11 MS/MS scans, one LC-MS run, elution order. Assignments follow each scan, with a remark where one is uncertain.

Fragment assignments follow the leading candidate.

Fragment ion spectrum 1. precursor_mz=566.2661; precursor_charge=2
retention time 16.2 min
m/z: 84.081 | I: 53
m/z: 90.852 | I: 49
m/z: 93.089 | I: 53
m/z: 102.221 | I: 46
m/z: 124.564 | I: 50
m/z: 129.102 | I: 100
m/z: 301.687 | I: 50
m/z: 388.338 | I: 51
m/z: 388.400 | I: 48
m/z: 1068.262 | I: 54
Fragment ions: y1-18 = 129.102, imm K-17 = 84.081
Best candidate: KLNDADPDDK selected as M+1
ID confidence: 0.30
Other candidates: KLN(deam)DADPDDK, 0.10; other, 0.60
Either deamidation, or the instrument picked a heavier isotope.
Precursor neutral mass: 1130.518 Da (M+1 peak)

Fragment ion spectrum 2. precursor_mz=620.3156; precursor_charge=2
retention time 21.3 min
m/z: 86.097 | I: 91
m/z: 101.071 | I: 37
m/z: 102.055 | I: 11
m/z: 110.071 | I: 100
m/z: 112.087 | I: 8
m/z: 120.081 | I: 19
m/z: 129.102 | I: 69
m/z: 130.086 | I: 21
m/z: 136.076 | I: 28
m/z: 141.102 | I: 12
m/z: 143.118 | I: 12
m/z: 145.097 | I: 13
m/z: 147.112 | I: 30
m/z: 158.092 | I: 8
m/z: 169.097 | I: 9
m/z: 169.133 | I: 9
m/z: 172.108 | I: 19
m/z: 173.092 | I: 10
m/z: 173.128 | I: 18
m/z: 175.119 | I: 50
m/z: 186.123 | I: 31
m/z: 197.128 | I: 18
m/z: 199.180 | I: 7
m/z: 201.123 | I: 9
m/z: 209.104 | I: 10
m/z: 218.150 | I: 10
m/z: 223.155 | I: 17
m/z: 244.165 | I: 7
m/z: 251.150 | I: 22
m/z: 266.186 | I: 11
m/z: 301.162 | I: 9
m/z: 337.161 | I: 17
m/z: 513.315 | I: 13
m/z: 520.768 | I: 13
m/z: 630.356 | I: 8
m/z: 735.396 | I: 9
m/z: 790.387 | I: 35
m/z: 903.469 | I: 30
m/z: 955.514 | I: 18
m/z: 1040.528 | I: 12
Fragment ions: y1 +R = 175.119, y6 = 630.356, y7 +C(cam) = 790.387, y8 +L = 903.469, y9 +H = 1040.528, y9^2 = 520.768, b3 +(cam)-AAH = 337.161, y1-17 = 158.092, a1 = 101.071, a2 = 172.108, int(AH) = 209.104, int(HL-28) = 223.155, int(HL) = 251.150, imm L/I = 86.097, imm E = 102.055, imm H = 110.071, imm R-17 = 112.087
Best candidate: (cam)-AAHLC(cam)AEAALR
ID confidence: 0.55
Other candidates: other, 0.45
Precursor neutral mass: 1238.617 Da

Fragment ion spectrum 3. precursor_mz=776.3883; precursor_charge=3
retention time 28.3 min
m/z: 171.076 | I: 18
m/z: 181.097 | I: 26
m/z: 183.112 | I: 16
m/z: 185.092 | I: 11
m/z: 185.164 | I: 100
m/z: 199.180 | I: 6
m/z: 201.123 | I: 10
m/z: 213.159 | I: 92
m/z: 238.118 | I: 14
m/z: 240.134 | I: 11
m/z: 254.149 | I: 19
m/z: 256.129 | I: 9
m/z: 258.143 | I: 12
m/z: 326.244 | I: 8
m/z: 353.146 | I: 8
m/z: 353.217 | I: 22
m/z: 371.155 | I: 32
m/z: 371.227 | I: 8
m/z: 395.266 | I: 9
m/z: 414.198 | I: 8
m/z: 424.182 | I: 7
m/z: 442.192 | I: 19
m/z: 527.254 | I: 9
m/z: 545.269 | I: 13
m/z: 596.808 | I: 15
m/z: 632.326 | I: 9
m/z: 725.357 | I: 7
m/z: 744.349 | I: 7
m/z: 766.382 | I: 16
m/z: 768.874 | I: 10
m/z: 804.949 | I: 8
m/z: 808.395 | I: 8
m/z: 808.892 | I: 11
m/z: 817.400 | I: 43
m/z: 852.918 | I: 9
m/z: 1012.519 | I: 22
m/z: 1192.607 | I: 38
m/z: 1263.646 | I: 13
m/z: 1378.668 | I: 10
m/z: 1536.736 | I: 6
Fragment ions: -
Best candidate: no confident match
Precursor neutral mass: 2326.143 Da

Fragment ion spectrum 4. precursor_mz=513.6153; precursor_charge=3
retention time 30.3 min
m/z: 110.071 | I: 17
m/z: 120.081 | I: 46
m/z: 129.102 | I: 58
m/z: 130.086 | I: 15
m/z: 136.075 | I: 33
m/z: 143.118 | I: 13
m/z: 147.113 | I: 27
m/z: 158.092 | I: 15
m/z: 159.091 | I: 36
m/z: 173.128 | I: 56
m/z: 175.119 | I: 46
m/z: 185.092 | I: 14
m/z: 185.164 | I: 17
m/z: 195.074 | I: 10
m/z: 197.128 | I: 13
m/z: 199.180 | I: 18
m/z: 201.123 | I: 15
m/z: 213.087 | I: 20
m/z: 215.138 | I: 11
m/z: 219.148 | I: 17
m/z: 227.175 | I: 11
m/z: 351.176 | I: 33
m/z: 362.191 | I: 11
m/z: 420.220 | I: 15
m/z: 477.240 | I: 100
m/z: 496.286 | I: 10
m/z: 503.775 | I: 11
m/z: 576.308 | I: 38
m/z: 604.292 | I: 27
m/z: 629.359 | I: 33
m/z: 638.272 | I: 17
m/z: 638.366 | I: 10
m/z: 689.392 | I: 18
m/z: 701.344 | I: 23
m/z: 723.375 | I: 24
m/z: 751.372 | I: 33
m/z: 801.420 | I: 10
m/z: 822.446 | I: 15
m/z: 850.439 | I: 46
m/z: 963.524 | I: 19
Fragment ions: y1 +R = 175.119, y4 +GST = 420.220, y5 +G = 477.240, y6 +V = 576.308, y7 +L = 689.392, b6 = 751.372, b7 +V = 850.439, b8 +L = 963.524, y1-17 = 158.092, a6 = 723.375, a7 = 822.446, imm H = 110.071
Best candidate: (cam)-SQIHDIVLVGGSTR
ID confidence: 0.30
Other candidates: SQIH(cam)DIVLVGGSTR, 0.10; other, 0.60
Localization is not certain.
Precursor neutral mass: 1537.824 Da

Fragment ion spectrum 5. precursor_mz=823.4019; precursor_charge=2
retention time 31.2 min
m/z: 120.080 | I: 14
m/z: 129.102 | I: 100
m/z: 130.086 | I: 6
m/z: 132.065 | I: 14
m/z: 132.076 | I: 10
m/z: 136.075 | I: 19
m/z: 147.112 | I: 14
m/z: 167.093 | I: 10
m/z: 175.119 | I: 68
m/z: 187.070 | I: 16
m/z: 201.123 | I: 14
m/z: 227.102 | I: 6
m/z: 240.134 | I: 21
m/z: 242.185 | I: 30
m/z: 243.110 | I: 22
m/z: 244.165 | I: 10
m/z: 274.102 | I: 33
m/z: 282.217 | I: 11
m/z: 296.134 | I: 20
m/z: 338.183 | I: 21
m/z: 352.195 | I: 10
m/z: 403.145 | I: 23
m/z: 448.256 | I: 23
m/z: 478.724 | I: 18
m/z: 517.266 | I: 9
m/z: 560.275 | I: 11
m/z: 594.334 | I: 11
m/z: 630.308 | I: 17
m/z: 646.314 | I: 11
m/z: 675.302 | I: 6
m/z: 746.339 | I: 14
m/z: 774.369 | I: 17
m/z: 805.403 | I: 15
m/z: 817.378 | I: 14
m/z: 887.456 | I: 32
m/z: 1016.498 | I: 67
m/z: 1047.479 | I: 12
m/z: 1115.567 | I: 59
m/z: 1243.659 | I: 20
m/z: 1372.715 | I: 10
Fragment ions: -
Best candidate: no peptide assigned
Precursor neutral mass: 1644.789 Da

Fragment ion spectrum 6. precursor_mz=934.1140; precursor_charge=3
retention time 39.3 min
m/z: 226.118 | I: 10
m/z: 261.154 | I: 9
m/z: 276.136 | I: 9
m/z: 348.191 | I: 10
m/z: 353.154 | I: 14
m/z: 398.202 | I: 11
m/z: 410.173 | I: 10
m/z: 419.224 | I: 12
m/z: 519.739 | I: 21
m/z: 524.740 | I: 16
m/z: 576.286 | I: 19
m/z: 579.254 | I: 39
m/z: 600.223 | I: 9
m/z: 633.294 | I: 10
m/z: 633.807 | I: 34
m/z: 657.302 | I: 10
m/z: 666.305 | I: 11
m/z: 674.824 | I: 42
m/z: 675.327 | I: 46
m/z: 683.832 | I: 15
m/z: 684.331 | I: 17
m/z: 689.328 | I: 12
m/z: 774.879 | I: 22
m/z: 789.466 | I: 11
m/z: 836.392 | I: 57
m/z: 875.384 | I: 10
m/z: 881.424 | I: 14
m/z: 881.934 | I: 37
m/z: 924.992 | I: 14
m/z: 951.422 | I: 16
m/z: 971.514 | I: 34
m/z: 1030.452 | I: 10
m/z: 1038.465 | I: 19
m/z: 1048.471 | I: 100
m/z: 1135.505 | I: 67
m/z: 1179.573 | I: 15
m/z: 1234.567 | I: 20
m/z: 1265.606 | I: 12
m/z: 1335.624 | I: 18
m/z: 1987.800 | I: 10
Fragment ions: y3 +GGK = 261.154, y4 +S = 348.191, y5 +A = 419.224, y6 +C(cam) = 579.254, y9 +GSL = 836.392, y10 +D = 951.422, y11 +P = 1048.471, y11^2 = 524.740, y12 +S = 1135.505, y13 +V = 1234.567, y14 +T = 1335.624, y18^2 = 881.934, b3 +TNH = 353.154, b9 = 1038.465, b9^2 = 519.739, b10^2 +L = 576.286, b11 +N = 1265.606, b11^2 = 633.294, b12^2 +T = 683.832, y11-18 = 1030.452, b12-18^2 = 674.824, b12-17^2 = 675.327, b14-18^2 = 774.879, b12^2 iso1 = 684.331
Best candidate: TNHIGH(cam)TGYLNTVTVSPDGSLC(cam)ASGGK
ID confidence: 0.35
Other candidates: (cam)-TNHIGHTGYLNTVTVSPDGSLC(cam)ASGGK, 0.10; TNH(cam)IGHTGYLNTVTVSPDGSLC(cam)ASGGK, 0.05; other, 0.50
Localization is not certain.
Precursor neutral mass: 2799.320 Da

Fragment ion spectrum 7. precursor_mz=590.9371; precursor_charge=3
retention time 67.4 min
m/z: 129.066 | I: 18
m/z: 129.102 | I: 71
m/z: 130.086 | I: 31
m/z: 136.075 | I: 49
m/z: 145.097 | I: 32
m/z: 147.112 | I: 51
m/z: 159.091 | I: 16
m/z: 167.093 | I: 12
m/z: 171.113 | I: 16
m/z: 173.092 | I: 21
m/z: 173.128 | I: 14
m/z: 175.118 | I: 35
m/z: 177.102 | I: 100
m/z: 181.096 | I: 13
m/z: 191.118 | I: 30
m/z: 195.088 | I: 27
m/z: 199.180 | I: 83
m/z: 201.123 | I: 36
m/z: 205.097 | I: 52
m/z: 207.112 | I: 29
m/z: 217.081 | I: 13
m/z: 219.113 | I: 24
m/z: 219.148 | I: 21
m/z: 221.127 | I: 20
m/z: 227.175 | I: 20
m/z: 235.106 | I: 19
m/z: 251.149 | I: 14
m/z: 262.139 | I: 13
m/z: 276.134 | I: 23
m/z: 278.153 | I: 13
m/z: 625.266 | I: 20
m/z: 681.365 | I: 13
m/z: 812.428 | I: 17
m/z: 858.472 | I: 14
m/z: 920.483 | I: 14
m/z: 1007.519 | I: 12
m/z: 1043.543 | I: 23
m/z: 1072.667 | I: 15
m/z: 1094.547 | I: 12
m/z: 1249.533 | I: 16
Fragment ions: y1 +K = 147.112, y2 +D = 262.139, y10 = 1249.533, y10^2 = 625.266, b2 +GF = 205.097, b3 +A = 276.134, y1-18 = 129.102, y1-17 = 130.086, a2 = 177.102
Best candidate: GFAFVTFDDH(cam)DTVDK
ID confidence: 0.30
Other candidates: other, 0.70
Precursor neutral mass: 1769.789 Da

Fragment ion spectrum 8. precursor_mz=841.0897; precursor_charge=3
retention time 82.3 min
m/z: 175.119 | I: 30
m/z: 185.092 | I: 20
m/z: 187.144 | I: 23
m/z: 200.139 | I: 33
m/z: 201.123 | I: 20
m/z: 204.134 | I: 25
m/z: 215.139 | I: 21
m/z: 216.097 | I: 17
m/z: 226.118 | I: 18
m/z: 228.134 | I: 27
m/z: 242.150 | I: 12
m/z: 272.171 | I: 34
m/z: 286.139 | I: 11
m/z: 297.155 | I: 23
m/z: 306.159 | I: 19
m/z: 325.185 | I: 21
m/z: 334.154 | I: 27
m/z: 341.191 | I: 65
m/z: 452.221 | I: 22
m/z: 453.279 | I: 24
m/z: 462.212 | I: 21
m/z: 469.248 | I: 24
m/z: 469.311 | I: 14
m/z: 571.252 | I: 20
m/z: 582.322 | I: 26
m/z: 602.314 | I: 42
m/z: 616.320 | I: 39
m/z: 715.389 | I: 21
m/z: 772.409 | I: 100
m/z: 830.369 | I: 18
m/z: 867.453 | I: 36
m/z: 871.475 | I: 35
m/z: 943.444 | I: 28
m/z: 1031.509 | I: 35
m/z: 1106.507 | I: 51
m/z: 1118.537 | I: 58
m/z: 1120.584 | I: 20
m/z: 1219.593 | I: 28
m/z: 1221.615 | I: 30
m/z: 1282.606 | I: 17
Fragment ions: y2 +GK = 204.134, y3 +H = 341.191, y4 +Q = 469.248, y5 +F = 616.320, y6 +V = 715.389, y7 +G = 772.409, y8 +V = 871.475, y9 +C(cam) = 1031.509, y10 +S = 1118.537, y4-17 = 452.221, int(GPA) = 226.118, int(AVG) = 228.134, int(GID) = 286.139, int(GPAV) = 325.185
Best candidate: (carb)-SKGPAVGIDLGTTYSC(cam)VGVFQHGK
ID confidence: 0.30
Other candidates: other, 0.70
Precursor neutral mass: 2520.247 Da

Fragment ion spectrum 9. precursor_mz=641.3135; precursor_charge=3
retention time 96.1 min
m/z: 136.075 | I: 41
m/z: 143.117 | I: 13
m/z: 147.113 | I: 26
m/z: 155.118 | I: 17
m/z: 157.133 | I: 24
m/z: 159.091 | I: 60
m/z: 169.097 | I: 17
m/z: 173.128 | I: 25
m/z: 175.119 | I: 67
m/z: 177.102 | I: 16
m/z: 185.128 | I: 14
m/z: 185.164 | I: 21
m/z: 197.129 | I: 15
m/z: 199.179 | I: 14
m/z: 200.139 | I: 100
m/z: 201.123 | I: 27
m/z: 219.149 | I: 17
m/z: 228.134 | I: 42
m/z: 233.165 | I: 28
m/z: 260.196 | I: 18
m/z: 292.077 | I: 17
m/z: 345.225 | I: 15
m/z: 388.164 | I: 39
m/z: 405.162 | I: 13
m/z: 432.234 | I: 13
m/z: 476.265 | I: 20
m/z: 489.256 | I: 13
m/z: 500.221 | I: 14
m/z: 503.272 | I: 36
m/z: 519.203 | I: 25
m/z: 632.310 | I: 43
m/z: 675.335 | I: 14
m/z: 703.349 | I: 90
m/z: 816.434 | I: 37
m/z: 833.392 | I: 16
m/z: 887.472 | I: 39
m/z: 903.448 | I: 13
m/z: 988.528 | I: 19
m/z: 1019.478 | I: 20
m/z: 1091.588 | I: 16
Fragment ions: y1 +R = 175.119, y3 +WA = 432.234, y4 +A = 503.272, y5 +E = 632.310, y6 +A = 703.349, y7 +I = 816.434, y8 +A = 887.472, y9 +T = 988.528, b2 +(cam)-AV = 228.134, b3 +C(cam) = 388.164, b4 +M = 519.203, a2 = 200.139, int(AI-28) = 157.133, int(LS-28) = 173.128, int(AI) = 185.128, int(LS) = 201.123, int(C(cam)M) = 292.077, int(C(cam)ML) = 405.162, imm W = 159.091
Best candidate: (cam)-AVC(cam)MLSNTTAIAEAWAR
ID confidence: 0.70
Other candidates: other, 0.30
Precursor neutral mass: 1920.919 Da

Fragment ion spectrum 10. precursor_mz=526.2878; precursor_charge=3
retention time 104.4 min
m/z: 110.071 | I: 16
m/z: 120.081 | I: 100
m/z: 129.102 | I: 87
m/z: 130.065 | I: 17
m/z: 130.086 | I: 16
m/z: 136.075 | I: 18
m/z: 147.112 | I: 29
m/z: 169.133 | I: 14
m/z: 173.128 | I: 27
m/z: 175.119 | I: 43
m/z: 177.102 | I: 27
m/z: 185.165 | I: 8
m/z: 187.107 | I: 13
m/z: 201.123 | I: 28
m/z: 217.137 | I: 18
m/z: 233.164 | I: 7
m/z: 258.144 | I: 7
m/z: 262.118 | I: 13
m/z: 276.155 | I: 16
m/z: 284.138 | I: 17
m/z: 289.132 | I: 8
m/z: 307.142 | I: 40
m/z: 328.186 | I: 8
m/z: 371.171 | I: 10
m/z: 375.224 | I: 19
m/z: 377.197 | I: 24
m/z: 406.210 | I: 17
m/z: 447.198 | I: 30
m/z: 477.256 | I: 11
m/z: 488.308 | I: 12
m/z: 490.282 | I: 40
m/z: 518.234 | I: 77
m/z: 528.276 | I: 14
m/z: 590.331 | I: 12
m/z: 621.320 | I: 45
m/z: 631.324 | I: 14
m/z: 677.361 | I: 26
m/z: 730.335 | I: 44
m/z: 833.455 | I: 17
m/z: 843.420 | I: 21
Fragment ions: y1 +K = 147.112, y2 +C(cam) = 307.142, y3 +V = 406.210, y5 +LA = 590.331, y6 +S = 677.361, y8 +GV = 833.455, b2 +(cam)-FG = 262.118, b4 +AN = 447.198, b5 +A = 518.234, b6 +I = 631.324, y1-18 = 129.102, y1-17 = 130.086, y2-18 = 289.132, a1 = 177.102, int(SL-28) = 173.128, int(VS) = 187.107, int(SL) = 201.123, imm F = 120.081
Best candidate: (cam)-FGANAILGVSLAVC(cam)K
ID confidence: 0.75
Other candidates: other, 0.25
Precursor neutral mass: 1575.842 Da

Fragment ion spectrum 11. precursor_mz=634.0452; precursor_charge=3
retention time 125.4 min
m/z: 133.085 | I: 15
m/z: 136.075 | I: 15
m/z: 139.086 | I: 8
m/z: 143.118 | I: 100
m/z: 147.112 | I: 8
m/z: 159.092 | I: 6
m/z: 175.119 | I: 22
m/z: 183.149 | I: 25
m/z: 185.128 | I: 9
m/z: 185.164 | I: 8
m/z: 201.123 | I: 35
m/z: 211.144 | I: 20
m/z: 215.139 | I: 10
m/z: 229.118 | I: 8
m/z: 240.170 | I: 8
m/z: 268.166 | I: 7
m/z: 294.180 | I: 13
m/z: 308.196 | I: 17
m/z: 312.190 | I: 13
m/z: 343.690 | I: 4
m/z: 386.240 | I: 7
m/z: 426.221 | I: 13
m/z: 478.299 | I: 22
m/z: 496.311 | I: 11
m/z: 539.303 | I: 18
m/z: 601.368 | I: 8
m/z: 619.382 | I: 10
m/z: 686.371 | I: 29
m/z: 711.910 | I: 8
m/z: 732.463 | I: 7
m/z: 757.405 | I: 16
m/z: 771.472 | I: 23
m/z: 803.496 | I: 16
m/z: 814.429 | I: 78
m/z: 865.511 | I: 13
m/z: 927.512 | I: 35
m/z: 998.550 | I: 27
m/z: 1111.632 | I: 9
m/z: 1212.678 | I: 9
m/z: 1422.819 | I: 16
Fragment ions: y1 +R = 175.119, y3 +NH = 426.221, y4 +L = 539.303, y5 +F = 686.371, y5^2 = 343.690, y6 +A = 757.405, y7 +G = 814.429, y8 +L = 927.512, y9 +A = 998.550, y10 +L = 1111.632, y11 +T = 1212.678, y13 +PL = 1422.819, y13^2 = 711.910, y16^2 +PPL = 865.511, b2 +(cam)-LP = 268.166, b4 +PL = 478.299, b7-18 = 771.472, a1 = 143.118, a2 = 240.170, int(PL-28) = 183.149, int(LA) = 185.128, int(PL) = 211.144, int(LT) = 215.139, int(PLT-18) = 294.180, int(PPL) = 308.196, int(PLT) = 312.190, int(PLTLA) = 496.311, int(PPLPLT) = 619.382
Best candidate: (cam)-LPPLPLTLALGAFLNHR
ID confidence: 0.70
Other candidates: other, 0.30
Precursor neutral mass: 1899.114 Da

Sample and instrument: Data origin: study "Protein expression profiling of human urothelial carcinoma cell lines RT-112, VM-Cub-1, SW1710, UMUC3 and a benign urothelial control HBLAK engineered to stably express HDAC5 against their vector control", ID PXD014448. Sample species: Homo sapiens. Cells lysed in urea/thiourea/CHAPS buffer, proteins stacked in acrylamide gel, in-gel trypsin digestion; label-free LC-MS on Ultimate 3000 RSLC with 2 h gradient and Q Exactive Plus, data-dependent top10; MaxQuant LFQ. Sample details: strain: UM-UC-3; material: cultured cells; genotype: HDAC5 overexpression (lentiviral); health: urothelial carcinoma; medium: DMEM GlutaMAX with 10% fetal calf serum. Enzymatic digestion was performed using trypsin. Fragmentation type: HCD.